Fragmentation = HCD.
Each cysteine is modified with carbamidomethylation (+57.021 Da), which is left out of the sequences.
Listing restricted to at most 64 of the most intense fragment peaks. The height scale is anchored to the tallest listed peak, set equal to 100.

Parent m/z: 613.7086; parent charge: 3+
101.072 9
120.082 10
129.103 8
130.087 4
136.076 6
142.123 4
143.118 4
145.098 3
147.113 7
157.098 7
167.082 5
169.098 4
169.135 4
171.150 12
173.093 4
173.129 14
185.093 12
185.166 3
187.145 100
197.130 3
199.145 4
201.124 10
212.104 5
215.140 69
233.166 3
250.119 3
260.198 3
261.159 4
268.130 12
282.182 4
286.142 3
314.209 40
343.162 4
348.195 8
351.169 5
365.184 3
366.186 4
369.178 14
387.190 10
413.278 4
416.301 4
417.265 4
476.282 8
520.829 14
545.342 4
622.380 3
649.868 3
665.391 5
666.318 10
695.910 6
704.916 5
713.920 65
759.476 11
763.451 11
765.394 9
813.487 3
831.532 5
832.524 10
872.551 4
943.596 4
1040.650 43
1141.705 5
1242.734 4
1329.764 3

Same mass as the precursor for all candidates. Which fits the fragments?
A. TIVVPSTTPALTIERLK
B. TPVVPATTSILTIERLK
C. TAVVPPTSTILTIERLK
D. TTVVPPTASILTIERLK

Option A: TIVVPSTTPALTIERLK. Number of matched b and y ions: 15 for A, 6 for B, 7 for C and 6 for D.

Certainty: very high, 99%
Labelled peaks: y1-H2O (129.103), y1-NH3 (130.087), y1 (147.113), int. PS-CO (157.098), int. PS-H2O (167.082), int. PA (169.098), int. VV-CO (171.150), int. PS (185.093), a2 (187.145), b2-H2O (197.130), int. VV (199.145), b2 (215.140), y2 (260.198), int. PST-H2O (268.130), int. PAL (282.182), int. PST (286.142), b3 (314.209), int. PSTT (387.190), b4 (413.278), y3 (416.301), y9++ (520.829), y4 (545.342), y12++ (665.391), y13-H2O++ (704.916), y13++ (713.920), y6 (759.476), y14++ (763.451), y8 (943.596), y9 (1040.650), y10 (1141.705)